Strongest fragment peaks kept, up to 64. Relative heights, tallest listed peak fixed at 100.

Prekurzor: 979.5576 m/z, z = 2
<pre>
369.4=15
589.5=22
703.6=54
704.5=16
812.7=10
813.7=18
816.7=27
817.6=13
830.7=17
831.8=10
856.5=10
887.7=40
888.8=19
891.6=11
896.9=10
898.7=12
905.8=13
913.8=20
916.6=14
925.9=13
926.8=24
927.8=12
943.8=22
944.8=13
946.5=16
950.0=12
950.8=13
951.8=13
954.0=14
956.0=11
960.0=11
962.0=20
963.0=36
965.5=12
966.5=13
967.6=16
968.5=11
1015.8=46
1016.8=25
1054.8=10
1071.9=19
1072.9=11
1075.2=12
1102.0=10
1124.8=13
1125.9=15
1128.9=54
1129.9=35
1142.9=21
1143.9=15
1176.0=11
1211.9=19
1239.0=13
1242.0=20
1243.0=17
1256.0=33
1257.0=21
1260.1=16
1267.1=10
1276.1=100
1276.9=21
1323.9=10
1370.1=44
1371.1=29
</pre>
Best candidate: TFLNLQILQAINSLDVR, probability 99%
Modifications: none
Chemical formula: C88H148N24O26
Theoretical neutral mass: 1957.0997 Da
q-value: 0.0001
Order taken from the database: T1-L5, N12-R17
Interpreted peaks: 703.6 y6; 816.7 y7; 887.7 y8; 1015.8 y9; 1128.9 y10; 1242.0 y11; 1370.1 y12; 830.7 b7; 943.8 b8; 1071.9 b9; 1142.9 b10; 1256.0 b11; 812.7 b7-H2O; 813.7 b7-NH3; 926.8 b8-NH3; 1054.8 b9-NH3; 1124.8 b10-H2O; 1125.9 b10-NH3; 1239.0 b11-NH3; 589.5 y5 or b5; 704.5 y6+i; 817.6 y7+i; 831.8 b7+i; 888.8 y8+i; 927.8 b8-NH3+i; 944.8 b8+i; 1016.8 y9+i; 1072.9 b9+i; 1129.9 y10+i; 1143.9 b10+i; 1243.0 y11+i; 1257.0 b11+i; 1371.1 y12+i

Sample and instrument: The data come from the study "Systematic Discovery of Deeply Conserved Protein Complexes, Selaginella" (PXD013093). The analysed material came from Selaginella moellendorffii. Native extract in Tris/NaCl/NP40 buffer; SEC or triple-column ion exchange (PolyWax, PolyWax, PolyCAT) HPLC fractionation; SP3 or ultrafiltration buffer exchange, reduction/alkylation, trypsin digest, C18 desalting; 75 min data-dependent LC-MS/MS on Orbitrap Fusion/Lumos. The sample: run type: fraction series; material: green tissue; extract: native protein extract, size exclusion chromatography; fraction: SEC fraction 26. The proteins underwent trypsin digestion. Analysis was carried out on Orbitrap Fusion Lumos. Low-resolution MS/MS; allow 0.5 m/z on fragment masses.